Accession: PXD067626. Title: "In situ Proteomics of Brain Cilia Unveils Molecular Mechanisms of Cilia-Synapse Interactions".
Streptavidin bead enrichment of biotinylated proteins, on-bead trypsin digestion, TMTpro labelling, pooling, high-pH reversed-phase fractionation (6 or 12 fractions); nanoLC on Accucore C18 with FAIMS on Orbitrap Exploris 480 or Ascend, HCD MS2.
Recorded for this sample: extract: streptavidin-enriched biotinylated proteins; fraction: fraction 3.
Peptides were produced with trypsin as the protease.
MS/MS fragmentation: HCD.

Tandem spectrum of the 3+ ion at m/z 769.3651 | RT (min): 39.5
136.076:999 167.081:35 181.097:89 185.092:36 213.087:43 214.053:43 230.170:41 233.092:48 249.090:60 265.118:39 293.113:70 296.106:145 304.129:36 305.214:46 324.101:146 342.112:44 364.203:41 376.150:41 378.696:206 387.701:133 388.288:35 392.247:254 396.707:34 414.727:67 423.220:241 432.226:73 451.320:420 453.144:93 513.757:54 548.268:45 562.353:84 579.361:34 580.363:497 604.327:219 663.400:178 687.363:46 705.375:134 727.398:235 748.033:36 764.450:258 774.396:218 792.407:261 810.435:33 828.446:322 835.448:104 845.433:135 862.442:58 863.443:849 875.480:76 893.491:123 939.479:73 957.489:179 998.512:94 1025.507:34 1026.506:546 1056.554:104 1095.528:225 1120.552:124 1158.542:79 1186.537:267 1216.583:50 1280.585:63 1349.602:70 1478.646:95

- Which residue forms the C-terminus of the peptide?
  K (lysine).

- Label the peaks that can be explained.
  451.320 (y1 +K[TMTpro]) | 580.363 (y2 +E) | 727.398 (y3 +M[Oxidation]) | 364.203 (y3²⁺) | 828.446 (y4 +T) | 414.727 (y4²⁺) | 957.489 (y5 +E) | 1120.552 (y6 +Y) | 1280.585 (y7 +C[Carbamidomethyl]) | 392.247 (b1 +[TMTpro]-S) | 604.327 (b3 +PD) | 705.375 (b4 +T) | 792.407 (b5 +S) | 863.443 (b6 +A) | 1026.506 (b7 +Y) | 1186.537 (b8 +C[Carbamidomethyl]) | 1349.602 (b9 +Y) | 1478.646 (b10 +E) | 562.353 (y2-H2O) | 663.400 (y3-CH4SO) | 764.450 (y4-CH4SO) | 810.435 (y4-H2O) | 893.491 (y5-CH4SO) | 939.479 (y5-H2O) | 1056.554 (y6-CH4SO) | 1216.583 (y7-CH4SO) | 687.363 (b4-H2O) | 774.396 (b5-H2O) | 845.433 (b6-H2O) | 835.448 (a6) | 998.512 (a7) | 1158.542 (a8) | 748.033 (precursor-CH4SO³⁺) | 185.092 (internal PD-CO) | 213.087 (internal PD) | 249.090 (internal TM[Oxidation]) | 265.118 (internal YE-CO) | 293.113 (internal YE) | 296.106 (internal YC[Carbamidomethyl]-CO) | 324.101 (internal YC[Carbamidomethyl]) | 453.144 (internal C[Carbamidomethyl]YE) | 136.076 (imm Y) | 305.214 (cleaved tag)

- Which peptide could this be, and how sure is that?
  [TMTpro]-SPDTSAYC[Carbamidomethyl]YETM[Oxidation]EK[TMTpro]
Estimated confidence: very strong

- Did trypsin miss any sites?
  It has none.

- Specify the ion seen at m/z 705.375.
  Peak at m/z 705.375, assigned b4: the first 4 residues (SPDT), charge 1+.

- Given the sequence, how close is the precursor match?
  The theoretical value, m/z 769.3653, yields a relative error of -0.2 ppm.